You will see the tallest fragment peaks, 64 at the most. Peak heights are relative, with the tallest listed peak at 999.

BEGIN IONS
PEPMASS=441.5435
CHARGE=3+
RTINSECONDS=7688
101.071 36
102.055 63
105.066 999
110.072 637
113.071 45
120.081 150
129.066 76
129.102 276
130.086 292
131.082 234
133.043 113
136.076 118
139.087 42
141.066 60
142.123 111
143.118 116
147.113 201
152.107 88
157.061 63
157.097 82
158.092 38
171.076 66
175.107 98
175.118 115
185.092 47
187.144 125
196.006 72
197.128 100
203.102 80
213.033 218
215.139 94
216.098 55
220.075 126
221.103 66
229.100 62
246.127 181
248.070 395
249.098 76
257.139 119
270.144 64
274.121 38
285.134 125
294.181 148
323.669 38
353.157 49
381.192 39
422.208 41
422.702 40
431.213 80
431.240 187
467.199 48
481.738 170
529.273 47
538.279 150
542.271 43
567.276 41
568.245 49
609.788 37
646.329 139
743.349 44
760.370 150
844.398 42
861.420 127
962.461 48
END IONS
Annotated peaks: 147.113 y1 | 294.181 y2 | 431.240 y3 | 646.329 y5 | 323.669 y5++ | 760.370 y6 | 861.420 y7 | 431.213 y7++ | 962.461 y8 | 481.738 y8++ | 538.279 y9++ | 248.070 b2 | 129.102 y1-H2O | 130.086 y1-NH3 | 542.271 y4-NH3 | 743.349 y6-NH3 | 844.398 y7-NH3 | 422.208 y7-H2O++ | 422.702 y7-NH3++ | 529.273 y9-H2O++ | 609.788 y10-NH3++ | 220.075 a2 | 175.107 int(TT-CO) | 185.092 int(TT-H2O) | 187.144 int(LT-CO) | 197.128 int(LT-H2O) | 203.102 int(TT) | 215.139 int(LT) | 216.098 int(TN) | 246.127 int(C(cam)L-CO) | 257.139 int(HF-CO) | 274.121 int(C(cam)L) | 285.134 int(HF) | 353.157 int(SQH) | 467.199 int(NSQH) | 101.071 Imm-Q | 110.072 Imm-H | 120.081 Imm-F | 133.043 Imm-C(cam)
Assignment: SC(cam)LTTNSQHFK (secure, 99%)
PTMs: carbamidomethylation on C2
Molecular formula: C55H87N17O19S
Mass error: +0.1 ppm
Bonds covered: 8 of 10
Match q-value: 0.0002
Source protein: Choline O-acetyltransferase (bma-cha-1, A0A0H5SEW5)
Organism: Brugia malayi

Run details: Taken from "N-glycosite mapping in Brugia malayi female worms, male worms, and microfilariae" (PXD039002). Sample from Brugia malayi. Sample details: material: whole worms; time: adult male; treatment: PNGase F deglycosylation in 18O water; extract: total tryptic peptides (no enrichment). The sample was digested using trypsin. For these measurements the instrument was Q Exactive.